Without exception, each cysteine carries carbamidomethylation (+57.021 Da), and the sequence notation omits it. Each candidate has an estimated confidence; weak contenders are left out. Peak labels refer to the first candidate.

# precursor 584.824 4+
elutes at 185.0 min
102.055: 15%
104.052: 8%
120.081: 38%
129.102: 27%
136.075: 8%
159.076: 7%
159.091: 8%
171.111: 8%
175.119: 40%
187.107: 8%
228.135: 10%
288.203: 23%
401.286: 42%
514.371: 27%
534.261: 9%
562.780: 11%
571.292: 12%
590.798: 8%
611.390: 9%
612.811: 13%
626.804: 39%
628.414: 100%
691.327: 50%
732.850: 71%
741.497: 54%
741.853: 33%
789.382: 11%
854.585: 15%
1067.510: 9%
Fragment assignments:
628.414	y5
732.850	b13-H2O(2+)
741.497	y6
691.327	b12(2+)
401.286	y3
175.119	y1
626.804	b11(2+)
741.853	b13(2+)
514.371	y4
288.203	y2
854.585	y7
102.055	imm E
789.382	b14-H2O(2+)
562.780	b10(2+)
228.135	internal LN
534.261	b9(2+)
611.390	y5-NH3
104.052	imm M
171.111	internal LG
Likeliest peptide: MATLHRDELGQETLLNLLLR [very high, 99%]
Chemical formula: C101H174N30O31S; Explained intensity: 81%; Residues whose order the peaks leave open: M1-L9

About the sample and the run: Cleavage enzyme: trypsin. The experiment used Q Exactive as its mass spectrometer.